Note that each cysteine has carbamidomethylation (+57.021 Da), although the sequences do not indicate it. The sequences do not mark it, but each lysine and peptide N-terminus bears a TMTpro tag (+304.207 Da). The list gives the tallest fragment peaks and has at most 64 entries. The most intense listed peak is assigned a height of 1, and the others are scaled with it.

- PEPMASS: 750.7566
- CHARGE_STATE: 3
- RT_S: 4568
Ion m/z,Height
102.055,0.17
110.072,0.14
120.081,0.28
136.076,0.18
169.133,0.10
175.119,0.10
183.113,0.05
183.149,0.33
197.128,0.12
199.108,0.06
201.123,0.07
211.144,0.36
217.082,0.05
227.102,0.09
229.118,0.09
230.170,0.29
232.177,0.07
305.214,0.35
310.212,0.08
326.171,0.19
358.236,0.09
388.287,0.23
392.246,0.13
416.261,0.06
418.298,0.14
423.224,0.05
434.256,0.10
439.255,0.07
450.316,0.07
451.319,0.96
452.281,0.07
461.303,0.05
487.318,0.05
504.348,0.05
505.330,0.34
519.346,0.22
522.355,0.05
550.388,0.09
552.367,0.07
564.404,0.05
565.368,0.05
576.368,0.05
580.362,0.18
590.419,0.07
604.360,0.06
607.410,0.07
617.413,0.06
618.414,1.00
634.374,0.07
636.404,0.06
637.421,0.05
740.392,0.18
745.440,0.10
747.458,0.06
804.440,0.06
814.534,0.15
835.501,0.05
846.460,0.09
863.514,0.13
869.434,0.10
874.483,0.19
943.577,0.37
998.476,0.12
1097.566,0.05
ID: SLLPVEPLVEECEK
Confidence in the match: high
Modifications: only the fixed ones; Formula: C88[13C]14H170N18[15N]4O31S; Calculated mass: 2249.2474 Da; Precursor mass error: +0.2 ppm; Backbone bonds with an ion: 10 of 13; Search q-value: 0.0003; Protein's organism: Arabidopsis thaliana
Peaks accounted for:
451.32: y(1) +K
580.36: y(2) +E
740.39: y(3) +C
869.43: y(4) +E
998.48: y(5) +E
392.25: b(1) +S
505.33: b(2) +L
618.41: b(3) +L
814.53: b(5) +PV
943.58: b(6) +E
487.32: b(2)-H2O
590.42: a(3)
310.21: int(LPV)
326.17: int(PVE)
423.22: int(PVEP)
439.26: int(LPVE)
102.06: imm E
305.21: tag ion

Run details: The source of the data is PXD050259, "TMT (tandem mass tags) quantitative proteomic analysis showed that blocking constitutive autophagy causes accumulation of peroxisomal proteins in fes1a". Source species: Arabidopsis thaliana. Sample conditions: material: seedlings; medium: MS solid medium. enzyme=trypsin. Instrument and fragmentation method: Q Exactive HF, HCD.